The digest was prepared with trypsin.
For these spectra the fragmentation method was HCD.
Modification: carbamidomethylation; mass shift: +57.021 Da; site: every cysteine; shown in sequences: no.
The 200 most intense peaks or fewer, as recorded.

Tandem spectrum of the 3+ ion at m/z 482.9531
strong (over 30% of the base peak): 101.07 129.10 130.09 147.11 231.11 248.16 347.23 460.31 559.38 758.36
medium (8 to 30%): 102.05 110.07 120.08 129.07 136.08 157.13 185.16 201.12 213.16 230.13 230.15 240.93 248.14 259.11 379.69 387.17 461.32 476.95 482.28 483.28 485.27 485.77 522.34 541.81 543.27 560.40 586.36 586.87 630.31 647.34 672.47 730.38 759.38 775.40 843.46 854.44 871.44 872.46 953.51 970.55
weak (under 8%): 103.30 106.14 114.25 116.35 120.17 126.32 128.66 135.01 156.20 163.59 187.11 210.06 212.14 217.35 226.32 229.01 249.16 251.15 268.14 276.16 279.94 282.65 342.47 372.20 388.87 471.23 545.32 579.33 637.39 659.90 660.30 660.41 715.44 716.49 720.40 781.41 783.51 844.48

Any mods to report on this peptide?
No modification to report.

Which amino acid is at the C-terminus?
K, lysine.

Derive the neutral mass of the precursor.
First m/z − 1.00728, then × 3: 1445.837 Da.

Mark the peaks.
101.07 -> a1+, 120.08 -> F immonium, 129.10 -> y1-H2O+, 130.09 -> y1-NH3+, 147.11 -> y1+, 185.16 -> internal LV-CO, 201.12 -> internal VT, 213.16 -> internal LV, 230.15 -> y2-H2O+, 248.14 -> a2+, 248.16 -> y2+, 249.16 -> y2+ isotope, 259.11 -> b2-NH3+, 347.23 -> y3+, 372.20 -> internal QRS, 379.69 -> b6-NH3++, 387.17 -> b3-NH3+, 460.31 -> y4+, 461.32 -> y4+ isotope, 476.95 -> parent-H2O+++, 485.27 -> b8-H2O++, 485.77 -> b8-NH3++, 522.34 -> y9++, 541.81 -> b9-H2O++, 543.27 -> b4-NH3+, 559.38 -> y5+, 586.36 -> y10++, 630.31 -> b5-NH3+, 647.34 -> b5+, 659.90 -> y11++, 660.41 -> y11++ isotope, 672.47 -> y6+, 758.36 -> b6-NH3+, 775.40 -> b6+, 783.51 -> y7-NH3+, 871.44 -> b7-NH3+

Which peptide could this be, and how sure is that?
QFQRSQLVLVTK [99%]